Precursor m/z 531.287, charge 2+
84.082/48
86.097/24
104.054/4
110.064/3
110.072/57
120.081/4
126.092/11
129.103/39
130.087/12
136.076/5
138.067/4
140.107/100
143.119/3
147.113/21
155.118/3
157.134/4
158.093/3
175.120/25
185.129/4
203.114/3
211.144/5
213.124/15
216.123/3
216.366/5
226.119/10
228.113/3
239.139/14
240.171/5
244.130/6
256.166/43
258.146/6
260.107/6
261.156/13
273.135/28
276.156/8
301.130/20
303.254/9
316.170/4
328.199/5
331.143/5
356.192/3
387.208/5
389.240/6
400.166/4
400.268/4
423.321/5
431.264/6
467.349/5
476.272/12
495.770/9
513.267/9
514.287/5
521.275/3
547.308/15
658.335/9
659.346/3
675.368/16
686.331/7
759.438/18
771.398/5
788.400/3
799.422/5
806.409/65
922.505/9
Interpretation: AK(prop)MQASIEK [90%]
PTMs: propionylation on K2
Share of listed intensity explained: 44%
Protein match: Nucleophosmin (NPM1, P06748)
Species: Homo sapiens
Neutral mass: 1060.559 Da
Peaks accounted for: 84.08: imm(K-NH3) | 86.10: imm(L/I) | 104.05: imm(M) | 129.10: y1-H2O+ | 130.09: y1-NH3+ | 147.11: y1+ | 239.14: b2-NH3+ | 256.17: b2+ | 258.15: y2-H2O+ | 276.16: y2+ | 331.14: internal MQA | 387.21: b3+ | 389.24: y3+ | 476.27: y4+ | 495.77: y8++ | 547.31: y5+ | 658.34: y6-NH3+ | 675.37: y6+ | 788.40: y7-H2O+ | 806.41: y7+

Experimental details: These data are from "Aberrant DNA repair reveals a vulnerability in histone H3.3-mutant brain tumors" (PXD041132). The sample derives from Homo sapiens. Sample conditions: strain: U2OS; material: cells (histone gel bands from total extract). The protease used was trypsin. Instrument: Q Exactive HF (fragmentation by HCD).